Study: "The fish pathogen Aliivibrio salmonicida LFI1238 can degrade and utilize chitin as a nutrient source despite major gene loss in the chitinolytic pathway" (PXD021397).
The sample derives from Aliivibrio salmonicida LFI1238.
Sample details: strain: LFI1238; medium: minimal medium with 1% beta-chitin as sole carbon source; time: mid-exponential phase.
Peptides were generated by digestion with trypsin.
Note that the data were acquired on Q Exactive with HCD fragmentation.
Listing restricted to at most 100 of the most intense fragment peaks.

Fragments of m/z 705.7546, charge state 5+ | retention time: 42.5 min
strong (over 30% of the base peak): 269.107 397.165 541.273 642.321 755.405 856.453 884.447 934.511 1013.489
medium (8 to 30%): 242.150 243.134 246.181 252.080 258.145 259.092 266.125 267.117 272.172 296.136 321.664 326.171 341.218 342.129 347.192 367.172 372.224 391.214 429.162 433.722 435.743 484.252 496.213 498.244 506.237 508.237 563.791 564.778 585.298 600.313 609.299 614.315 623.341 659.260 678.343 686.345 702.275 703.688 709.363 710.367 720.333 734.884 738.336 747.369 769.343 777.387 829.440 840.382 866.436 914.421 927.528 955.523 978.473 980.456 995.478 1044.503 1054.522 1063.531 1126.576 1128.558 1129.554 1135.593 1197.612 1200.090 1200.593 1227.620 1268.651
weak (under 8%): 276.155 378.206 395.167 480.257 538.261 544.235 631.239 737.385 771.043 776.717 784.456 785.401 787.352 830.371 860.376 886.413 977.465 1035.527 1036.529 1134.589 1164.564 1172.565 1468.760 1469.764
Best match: MHQFDKVELVQITKPEDSMAALEELTGHAEK, probability 0.99
Mods: none; Calculated monoisotopic mass: 3523.7327 Da; Precursor error: +1.1 ppm; Explained intensity: 66%; Cleavages seen: 24 of 30; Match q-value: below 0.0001; From protein: Serine--tRNA ligase (serS, B6ENN5); Location: 289-319; Order not fixed by the main ion series: M1-H2, V7-E8, P15-S18, E30-K31
Matched peaks: int QI = 242.150, int EL = 243.134, y2-H2O+ = 258.145, int EE = 259.092, int HQ = 266.125, b2+ = 269.107, y2+ = 276.155, int TGH = 296.136, y6++ = 321.664, int LVQ = 341.218, int PED = 342.129, y3+ = 347.192, int TGHA = 367.172, y7++ = 378.206, int GHAE = 395.167, b3+ = 397.165, int PEDS = 429.162, y8-H2O++ = 433.722, y4+ = 484.252, y9-H2O++ = 498.244, b8++ = 508.237, y5+ = 541.273, b4+ = 544.235, y10++ = 563.791, b9++ = 564.778, b10++ = 614.315, int PEDSMA = 631.239, y6+ = 642.321, b5+ = 659.260, b11++ = 678.343, b18+++ = 709.363, b12++ = 734.884, y7+ = 755.405, b6-H2O+ = 769.343, b20+++ = 776.717, b13++ = 785.401, b6+ = 787.352, y8-H2O+ = 866.436, y8+ = 884.447, y17++ = 914.421, y18++ = 978.473, y9+ = 1013.489, b18-H2O++ = 1054.522, b18++ = 1063.531, y10+ = 1126.576, b9+ = 1128.558, b9+ iso1 = 1129.554, b20++ = 1164.564, y11+ = 1197.612, b21++ = 1200.090, b21++ iso1 = 1200.593, b10+ = 1227.620, y12+ = 1268.651, b12+ = 1468.760, b12+ iso1 = 1469.764